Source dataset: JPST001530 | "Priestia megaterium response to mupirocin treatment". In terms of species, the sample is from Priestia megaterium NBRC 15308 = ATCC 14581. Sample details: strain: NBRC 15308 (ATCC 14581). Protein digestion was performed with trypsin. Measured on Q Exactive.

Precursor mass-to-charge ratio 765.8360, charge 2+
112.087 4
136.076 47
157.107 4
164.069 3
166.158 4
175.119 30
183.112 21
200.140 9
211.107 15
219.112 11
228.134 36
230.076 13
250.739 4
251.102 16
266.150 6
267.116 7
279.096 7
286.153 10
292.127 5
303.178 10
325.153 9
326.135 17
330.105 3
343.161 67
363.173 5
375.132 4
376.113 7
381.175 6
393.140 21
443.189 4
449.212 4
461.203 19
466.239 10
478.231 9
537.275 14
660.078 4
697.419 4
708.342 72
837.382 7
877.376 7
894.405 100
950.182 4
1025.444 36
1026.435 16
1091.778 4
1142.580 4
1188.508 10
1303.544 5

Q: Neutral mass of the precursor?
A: A neutral mass of 1529.657 Da follows from (m/z − 1.00728) × 2.

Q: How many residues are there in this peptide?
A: It contains 13 residues.

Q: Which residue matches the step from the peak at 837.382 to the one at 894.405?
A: That is a gap of 57.023, so it matches glycine (G) (residue mass 57.021).

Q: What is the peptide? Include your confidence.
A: LNDYMGEGNAYQR [0.99]

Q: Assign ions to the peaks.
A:
imm. R-NH3: 112.087
imm. Y: 136.076
y1-H2O: 157.107
y1: 175.119
a2: 200.140
b2-NH3: 211.107
b2: 228.134
internal-ND: 230.076
internal-DY-CO: 251.102
internal-DY: 279.096
y2-NH3: 286.153
internal-YQ: 292.127
y2: 303.178
b3-H2O: 325.153
b3-NH3: 326.135
b3: 343.161
internal-MGEG: 375.132
internal-NDY: 393.140
y3-NH3: 449.212
y3: 466.239
y4: 537.275
y6: 708.342
y7: 837.382
y8-NH3: 877.376
y8: 894.405
y9: 1025.444
y10: 1188.508
y11: 1303.544

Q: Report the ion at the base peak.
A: The m/z 894.405 peak is y8, meaning the last 8 residues (GEGNAYQR), charge 1+.

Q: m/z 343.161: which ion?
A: The peak at m/z 343.161 is the ion b3, which here means the first 3 residues (LND), charge 1+.

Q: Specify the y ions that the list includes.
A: y1, y2, y3, y4, y6, y7, y8, y9, y10 and y11.